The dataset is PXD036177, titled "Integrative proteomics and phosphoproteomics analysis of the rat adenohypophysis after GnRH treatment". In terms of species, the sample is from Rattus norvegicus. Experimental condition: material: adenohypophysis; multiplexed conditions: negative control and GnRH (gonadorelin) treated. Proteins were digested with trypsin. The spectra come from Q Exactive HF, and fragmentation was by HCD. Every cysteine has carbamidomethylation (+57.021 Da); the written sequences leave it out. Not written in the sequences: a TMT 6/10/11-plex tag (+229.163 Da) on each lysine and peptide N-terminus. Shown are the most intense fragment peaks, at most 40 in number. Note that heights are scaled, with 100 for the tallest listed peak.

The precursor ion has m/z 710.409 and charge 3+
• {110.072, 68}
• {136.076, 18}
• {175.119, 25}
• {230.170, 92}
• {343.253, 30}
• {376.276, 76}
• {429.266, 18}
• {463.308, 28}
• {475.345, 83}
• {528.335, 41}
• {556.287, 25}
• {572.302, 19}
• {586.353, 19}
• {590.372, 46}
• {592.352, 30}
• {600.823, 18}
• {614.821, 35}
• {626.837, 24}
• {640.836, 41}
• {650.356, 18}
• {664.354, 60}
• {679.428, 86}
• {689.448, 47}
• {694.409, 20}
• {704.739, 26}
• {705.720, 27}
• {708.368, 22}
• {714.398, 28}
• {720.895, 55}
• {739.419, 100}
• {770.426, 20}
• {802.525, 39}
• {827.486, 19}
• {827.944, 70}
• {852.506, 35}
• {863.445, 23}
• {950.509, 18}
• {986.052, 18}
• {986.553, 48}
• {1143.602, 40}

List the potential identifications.
1. IGERPNSNMVIVDVK (secure, 99%)

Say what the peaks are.
  230.170 intact tag
  475.345 y2
  376.276 y1
  827.944 b13++
  664.354 b10++
  720.895 b11++
  590.372 y3
  802.525 y5
  614.821 b9++
  343.253 b1
  714.398 y11-NH3++
  704.739 precursor-NH3+++
  770.426 b12++

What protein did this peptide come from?
Alpha-1-macroglobulin (A1m, Q63041), residues 1394 to 1408; it is shared, with other genes numbering 1.

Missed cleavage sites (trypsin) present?
There are none.

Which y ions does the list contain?
y1, y2, y3 and y5.

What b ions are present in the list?
b1, b9, b10, b11, b12 and b13.